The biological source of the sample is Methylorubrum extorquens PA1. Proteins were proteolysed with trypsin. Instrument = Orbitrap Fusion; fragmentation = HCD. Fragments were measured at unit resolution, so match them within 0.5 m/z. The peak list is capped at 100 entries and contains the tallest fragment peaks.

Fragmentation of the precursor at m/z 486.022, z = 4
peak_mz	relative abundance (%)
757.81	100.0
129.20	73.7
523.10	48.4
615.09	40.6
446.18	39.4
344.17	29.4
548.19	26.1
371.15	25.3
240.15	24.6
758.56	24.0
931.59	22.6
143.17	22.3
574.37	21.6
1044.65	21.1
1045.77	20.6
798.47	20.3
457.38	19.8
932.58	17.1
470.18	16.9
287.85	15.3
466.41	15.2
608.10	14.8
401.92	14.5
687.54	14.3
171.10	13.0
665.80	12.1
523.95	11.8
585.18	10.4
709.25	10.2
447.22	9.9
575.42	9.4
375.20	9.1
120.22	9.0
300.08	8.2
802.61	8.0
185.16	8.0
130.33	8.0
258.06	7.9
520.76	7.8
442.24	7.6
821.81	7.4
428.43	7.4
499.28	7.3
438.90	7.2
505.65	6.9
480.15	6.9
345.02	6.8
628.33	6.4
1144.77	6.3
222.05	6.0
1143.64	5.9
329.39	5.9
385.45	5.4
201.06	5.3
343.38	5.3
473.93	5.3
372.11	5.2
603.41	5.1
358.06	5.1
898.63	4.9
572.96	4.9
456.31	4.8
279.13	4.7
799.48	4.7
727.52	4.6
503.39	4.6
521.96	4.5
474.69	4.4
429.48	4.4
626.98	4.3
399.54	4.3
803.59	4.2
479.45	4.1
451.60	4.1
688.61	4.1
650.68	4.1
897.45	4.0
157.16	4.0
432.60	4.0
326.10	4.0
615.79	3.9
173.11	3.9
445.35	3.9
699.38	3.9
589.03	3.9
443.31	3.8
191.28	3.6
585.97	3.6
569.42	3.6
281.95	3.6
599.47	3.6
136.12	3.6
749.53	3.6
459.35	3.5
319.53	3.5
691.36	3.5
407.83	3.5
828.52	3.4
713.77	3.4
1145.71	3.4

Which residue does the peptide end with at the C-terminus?
Arginine (R).

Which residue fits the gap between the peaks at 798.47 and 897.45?
The peaks are 98.98 apart, matching valine (V) with residue mass 99.07.

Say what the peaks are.
y3 375.20
y4 446.18
y5 574.37
y5^2+ 287.85
y6 687.54
y6^2+ 344.17
y7 802.61
y7^2+ 401.92
y8 931.59
y8^2+ 466.41
y9 1044.65
y9^2+ 523.10
y10 1143.64
y11^2+ 608.10
y12^2+ 665.80
y14^2+ 757.81
y15^3+ 548.19
y17^3+ 615.09
b2 171.10
b3 300.08
b7 727.52
b8 798.47
b9 897.45
a2 143.17
y13^2+ or b7-H2O 709.25
y4 iso1 447.22
y5 iso1 575.42
y6 iso1 688.61
b8 iso1 799.48
y7 iso1 803.59
y8 iso1 932.58

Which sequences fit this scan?
VAEKPSDAVIEDIKASLR (99%)

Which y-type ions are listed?
y3, y4, y5, y6, y7, y8, y9, y10, y11, y12, y14, y15 and y17.

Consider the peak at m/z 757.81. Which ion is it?
The ion observed at m/z 757.81 is y14^2+. It represents the last 14 residues (PSDAVIEDIKASLR), charge 2+.

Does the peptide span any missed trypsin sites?
1 in total, after K14.